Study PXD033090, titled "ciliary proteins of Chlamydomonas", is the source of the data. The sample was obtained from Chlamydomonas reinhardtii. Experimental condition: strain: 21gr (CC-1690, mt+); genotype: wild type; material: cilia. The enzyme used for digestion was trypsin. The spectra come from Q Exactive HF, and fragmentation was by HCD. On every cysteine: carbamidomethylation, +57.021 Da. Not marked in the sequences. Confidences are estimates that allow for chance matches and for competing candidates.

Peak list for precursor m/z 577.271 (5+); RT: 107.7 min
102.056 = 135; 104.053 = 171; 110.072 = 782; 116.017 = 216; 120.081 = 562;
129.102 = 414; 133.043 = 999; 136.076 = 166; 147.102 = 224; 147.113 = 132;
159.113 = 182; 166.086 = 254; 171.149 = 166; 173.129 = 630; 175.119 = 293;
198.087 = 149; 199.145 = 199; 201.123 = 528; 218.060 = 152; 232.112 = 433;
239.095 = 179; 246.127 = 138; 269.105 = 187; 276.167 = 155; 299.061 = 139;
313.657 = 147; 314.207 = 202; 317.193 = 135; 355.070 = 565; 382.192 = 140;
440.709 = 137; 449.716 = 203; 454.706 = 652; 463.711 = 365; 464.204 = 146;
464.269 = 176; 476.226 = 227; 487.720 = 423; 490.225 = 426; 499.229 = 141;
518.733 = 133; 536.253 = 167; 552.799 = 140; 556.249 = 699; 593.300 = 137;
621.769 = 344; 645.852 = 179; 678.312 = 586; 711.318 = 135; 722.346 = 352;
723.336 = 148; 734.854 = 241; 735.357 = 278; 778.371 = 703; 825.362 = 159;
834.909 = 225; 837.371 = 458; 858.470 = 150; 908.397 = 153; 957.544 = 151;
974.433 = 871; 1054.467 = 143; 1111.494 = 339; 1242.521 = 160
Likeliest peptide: CVGHSLGGGTAGCLSILMHHDEEFAAR
Match confidence: 99%
Runners-up: none
Modifications: only the fixed ones
Formula: C120H188N38O39S3
Monoisotopic mass: 2881.3058 Da
Bond coverage: 17 of 26
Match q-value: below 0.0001
Protein match: Fungal lipase-type domain-containing protein (CHLRE_09g390615v5, A0A2K3DE56)
Position in protein: 256-282
Order not fixed by the main ion series: C1-G7, E23-F24
Peak labels: imm E = 102.056, imm M = 104.053, imm H = 110.072, imm F = 120.081, a1 = 133.043, internal SL-CO = 173.129, y1 = 175.119, internal SL = 201.123, internal GC = 218.060, a2 = 232.112, internal MH = 269.105, internal LSI = 314.207, y3 = 317.193, internal LMH = 382.192, b10-H2O++ = 454.706, b10++ = 463.711, y8++ = 487.720, b11-H2O++ = 490.225, b11++ = 499.229, b12-H2O++ = 518.733, y9++ = 556.249, y5 = 593.300, y10++ = 621.769, y11++ = 678.312, b7 = 711.318, y6 = 722.346, y12++ = 734.854, y12++ isotope = 735.357, y13++ = 778.371, b9 = 825.362, y14++ = 834.909, y7 = 837.371, b10-H2O = 908.397, y8 = 974.433, b12 = 1054.467, y9 = 1111.494, y10 = 1242.521